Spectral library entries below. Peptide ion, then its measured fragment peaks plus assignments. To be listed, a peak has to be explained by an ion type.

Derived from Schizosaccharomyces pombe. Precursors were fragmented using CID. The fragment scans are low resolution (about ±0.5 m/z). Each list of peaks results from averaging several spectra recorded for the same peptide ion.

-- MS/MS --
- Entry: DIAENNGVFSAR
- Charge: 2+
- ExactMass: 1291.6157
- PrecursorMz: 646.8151
m/z  int  Annotation
201.20  13  a2
229.10  9  b2
246.20  7  y2
300.20  10  b3
333.30  36  y3
429.30  13  b4
480.30  100  y4
481.30  9  y4 iso1
515.30  6  a5
532.80  100  y10++
543.30  7  b5
579.40  10  y5
636.30  41  y6
637.60  88  precursor-H2O++
697.30  6  b7-NH3
750.40  22  y7
751.30  6  y7 iso1
813.40  20  b8
864.40  56  y8
865.60  12  y8 iso1
942.40  5  b9-H2O
960.40  16  b9
976.50  6  y9-NH3
993.40  31  y9
994.60  7  y9 iso1
1030.40  7  b10-NH3
1047.40  17  b10
1064.50  37  y10
1065.70  8  y10 iso1
1101.50  5  b11-NH3
Certainty: high, 99%

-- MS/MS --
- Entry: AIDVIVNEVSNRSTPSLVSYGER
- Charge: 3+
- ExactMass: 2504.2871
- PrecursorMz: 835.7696
m/z  int  Annotation
512.50  8  b5
524.30  8  y4
555.10  8  y10++
611.40  39  y5
612.30  11  y5 iso1
656.00  49  b12++
676.60  9  y12++
699.70  9  b13++
707.50  27  b7-H2O
710.50  25  y6
711.40  8  y6 iso1
733.40  14  y13++
741.10  37  b14-H2O++
750.00  24  b14++
777.10  33  y14++
854.60  8  b8
891.40  15  y16++
910.60  18  y8
948.30  83  y17++ or b18++
953.80  18  b9
997.80  57  y18++
1007.60  100  y9
1008.60  39  y9 iso1
1040.60  8  b10
1054.30  36  y19++
1073.20  12  b20++
1101.80  9  b21++
1103.80  12  y20++
1108.60  17  y10
1109.60  9  y10 iso1
1166.10  10  b22++
1195.50  10  y11
1196.60  8  y11 iso1
1310.70  8  b12
1498.80  26  b14
1499.80  19  b14 iso1
Certainty: high, 99%

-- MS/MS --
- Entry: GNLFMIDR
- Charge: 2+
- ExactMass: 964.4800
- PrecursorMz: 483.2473
m/z  int  Annotation
155.00  3  b2-NH3
172.00  15  b2
175.00  5  y1
267.20  3  b3-H2O
285.00  19  b3
290.10  17  y2
403.20  40  y3
404.20  10  y3 iso1
432.10  18  b4
433.20  3  b4 iso1
534.30  88  y4
535.30  10  y4 iso1
546.10  15  b5-NH3
547.20  2  b5-NH3 iso1
563.10  13  b5
676.40  4  b6
681.40  100  y5
682.40  17  y5 iso1
794.40  17  y6
795.60  4  y6 iso1
Certainty: high, 99%

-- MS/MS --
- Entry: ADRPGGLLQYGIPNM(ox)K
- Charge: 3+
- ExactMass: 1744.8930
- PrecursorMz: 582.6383
m/z  int  Annotation
253.30  3  y4++
390.90  9  b8++
454.90  18  b9++
483.70  5  y8++
505.30  69  y4
506.20  8  y4 iso1
526.30  4  a6
536.50  46  b10++
565.20  20  b11++
612.70  10  b12-H2O++ or b12-NH3++
618.40  5  y5
621.30  100  b12++
658.30  2  y6-NH3
667.40  2  b7
675.50  27  y6
676.40  5  y6 iso1
726.90  2  b14++
838.40  14  y7
839.40  4  y7 iso1
908.50  5  b9
Certainty: high, 99%

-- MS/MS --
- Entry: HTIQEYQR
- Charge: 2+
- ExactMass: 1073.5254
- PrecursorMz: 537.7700
m/z  int  Annotation
239.20  2  b2
466.30  2  y3
528.90  100  precursor-H2O++
723.40  3  y5
836.40  8  y6
837.50  2  y6 iso1
937.50  4  y7
938.50  1  y7 iso1
Certainty: high, 99%

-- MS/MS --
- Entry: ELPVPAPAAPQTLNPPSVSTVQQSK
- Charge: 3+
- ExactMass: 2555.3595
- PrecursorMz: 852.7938
m/z  int  Annotation
421.20  7  b4-H2O
439.20  7  b4
579.50  100  y11++
589.30  12  y5
607.30  10  b6
636.40  22  y12++
692.90  4  y13++
700.30  10  b14++
743.50  9  y14++
775.30  6  b8
777.50  11  y7
840.90  9  b17++
876.40  3  y8
891.70  12  y17++
943.40  3  b10
975.70  40  y19++
1042.50  5  y10-H2O
1051.00  16  y21-NH3++ or y21-H2O++
1059.80  73  y21++
1157.60  62  y11
1158.60  17  y11 iso1
1271.60  17  y12
1399.70  37  b14
1400.70  15  b14 iso1
Certainty: high, 99%